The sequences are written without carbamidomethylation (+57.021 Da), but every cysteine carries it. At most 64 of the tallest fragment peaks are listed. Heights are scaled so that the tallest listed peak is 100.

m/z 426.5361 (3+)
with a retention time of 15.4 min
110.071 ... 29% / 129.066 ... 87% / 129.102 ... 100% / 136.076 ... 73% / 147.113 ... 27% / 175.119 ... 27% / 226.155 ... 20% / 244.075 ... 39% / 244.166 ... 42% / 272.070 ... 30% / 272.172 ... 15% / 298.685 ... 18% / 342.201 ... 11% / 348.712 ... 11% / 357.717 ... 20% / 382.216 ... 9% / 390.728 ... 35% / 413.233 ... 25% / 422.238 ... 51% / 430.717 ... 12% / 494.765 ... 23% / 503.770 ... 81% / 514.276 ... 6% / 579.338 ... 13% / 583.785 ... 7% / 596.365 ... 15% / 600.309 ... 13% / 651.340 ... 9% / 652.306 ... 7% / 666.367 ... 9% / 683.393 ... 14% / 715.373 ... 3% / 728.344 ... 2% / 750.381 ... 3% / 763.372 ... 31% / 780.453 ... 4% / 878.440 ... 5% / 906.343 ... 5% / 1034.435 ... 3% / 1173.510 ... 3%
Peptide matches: {"(-17.03)-QCYERGEKPK": 0.99}
Mods: cyclisation to pyroglutamate on the N-terminus | Formula: C54H84N16O18S | Calculated monoisotopic mass: 1276.5870 Da | Explained intensity: 59% | Backbone bonds with an ion: 7 of 9 | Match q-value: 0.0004 | Source protein: Cytoplasmic dynein 1 heavy chain 1 (DYNC1H1, Q14204) | Protein positions: 219-228 | Neutral mass: 1276.586 Da | Order not shown by the fragments: R5-E7
What each peak is: {"129.102": "y1-18", "136.076": "immonium Y", "147.113": "y1", "226.155": "y2-18", "244.075": "a2", "244.166": "y2", "272.070": "b2", "348.712": "y6-18^2", "357.717": "y6^2", "413.233": "y7-18^2", "422.238": "y7^2", "494.765": "y8-18^2", "503.770": "y8^2", "583.785": "y9^2", "906.343": "b7", "1034.435": "b8"}

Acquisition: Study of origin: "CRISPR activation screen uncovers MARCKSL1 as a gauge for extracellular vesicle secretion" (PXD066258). Organism: Homo sapiens. The peptides result from digestion with trypsin. Fragmentation by HCD.